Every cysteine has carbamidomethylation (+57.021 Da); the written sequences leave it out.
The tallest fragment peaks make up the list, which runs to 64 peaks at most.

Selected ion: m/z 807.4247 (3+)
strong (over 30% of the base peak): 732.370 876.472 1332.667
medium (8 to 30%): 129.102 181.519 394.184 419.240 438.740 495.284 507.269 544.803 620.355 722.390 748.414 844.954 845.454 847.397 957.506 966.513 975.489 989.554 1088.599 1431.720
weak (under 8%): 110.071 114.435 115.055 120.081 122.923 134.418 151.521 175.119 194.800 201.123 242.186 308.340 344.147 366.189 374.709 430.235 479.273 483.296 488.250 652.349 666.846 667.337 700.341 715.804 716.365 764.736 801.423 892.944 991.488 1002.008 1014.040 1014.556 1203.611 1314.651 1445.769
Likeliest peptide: AGGAHIIQQIVEDLKDPSEPFR - 99%
PTMs: none; Mass error: +1.1 ppm; Explained intensity: 73%; Bond coverage: 14 of 21; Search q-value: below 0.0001; From protein: U2 small nuclear ribonucleoprotein family protein, putative (TGME49_205010, S8F8W2); Location: 925-946; Organism: Toxoplasma gondii; Stretches of unproven order: A1-G2, G3-H5, V11-E12, P17-E19, P20-F21
Peak labels:
Imm-H: 110.071
Imm-F: 120.081
y1: 175.119
internal-LK: 242.186
internal-VED: 344.147
b8-NH3^2: 366.189
b8^2: 374.709
b5: 394.184
y3: 419.240
b9^2: 438.740
a6: 479.273
internal-IIQQ: 483.296
y8^2: 488.250
b10^2: 495.284
b6: 507.269
b7: 620.355
b13^2: 666.846
y12^2: 716.365
y6: 732.370
b8: 748.414
y20^3: 764.736
parent-H2O^3: 801.423
b16^2: 844.954
b16^2+i: 845.454
y7: 847.397
b9: 876.472
y16^2: 957.506
y8: 975.489
b10: 989.554
y17^2: 1014.040
y10: 1203.611
y11-H2O: 1314.651
y12: 1431.720
b14: 1445.769

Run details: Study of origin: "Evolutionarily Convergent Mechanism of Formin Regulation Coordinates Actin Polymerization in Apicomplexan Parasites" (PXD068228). Sample: Toxoplasma gondii ME49. Digestion: trypsin. Measured on Orbitrap Eclipse.